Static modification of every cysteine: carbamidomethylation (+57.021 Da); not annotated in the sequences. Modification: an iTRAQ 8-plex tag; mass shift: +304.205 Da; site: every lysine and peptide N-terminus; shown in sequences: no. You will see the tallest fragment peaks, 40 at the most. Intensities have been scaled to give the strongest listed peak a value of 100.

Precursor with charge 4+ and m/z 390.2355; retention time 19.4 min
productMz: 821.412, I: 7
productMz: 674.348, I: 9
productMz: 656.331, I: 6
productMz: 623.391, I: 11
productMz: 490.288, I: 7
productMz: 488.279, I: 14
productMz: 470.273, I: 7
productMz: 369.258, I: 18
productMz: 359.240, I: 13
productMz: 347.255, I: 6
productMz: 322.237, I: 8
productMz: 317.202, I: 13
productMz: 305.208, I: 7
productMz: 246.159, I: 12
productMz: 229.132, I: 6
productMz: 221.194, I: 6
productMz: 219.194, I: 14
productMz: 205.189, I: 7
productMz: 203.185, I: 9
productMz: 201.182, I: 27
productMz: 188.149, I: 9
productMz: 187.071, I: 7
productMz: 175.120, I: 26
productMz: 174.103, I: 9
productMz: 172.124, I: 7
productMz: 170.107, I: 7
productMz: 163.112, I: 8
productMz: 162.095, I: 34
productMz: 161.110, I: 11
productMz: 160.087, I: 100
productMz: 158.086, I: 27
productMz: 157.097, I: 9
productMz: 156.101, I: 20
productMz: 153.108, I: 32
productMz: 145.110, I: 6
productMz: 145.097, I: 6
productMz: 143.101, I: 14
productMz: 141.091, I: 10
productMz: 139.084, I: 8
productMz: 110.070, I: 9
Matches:
#1 KFGEEIAR [99%]
Formula: C56[13C]14H116N18[15N]2O19; Calculated mass: 1556.9136 Da; Share of listed intensity explained: 21%; Bond coverage: 6 of 7; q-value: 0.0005; Protein match: Programmed cell death 6-interacting protein (Pdcd6ip, Q9WU78); Order not fixed by the main ion series: G3-E4
Fragment ions:
175.120  y1+
229.132  y2-NH3+
246.159  y2+
359.240  y3+
369.258  b1++
470.273  y4-H2O+
488.279  y4+
656.331  y6-H2O+
674.348  y6+
821.412  y7+

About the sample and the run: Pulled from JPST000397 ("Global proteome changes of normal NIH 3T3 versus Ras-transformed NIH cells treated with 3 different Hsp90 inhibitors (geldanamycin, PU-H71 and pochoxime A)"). Material from Mus musculus was analysed. Digestion of the proteins employed trypsin. The instrument used was TripleTOF 5600.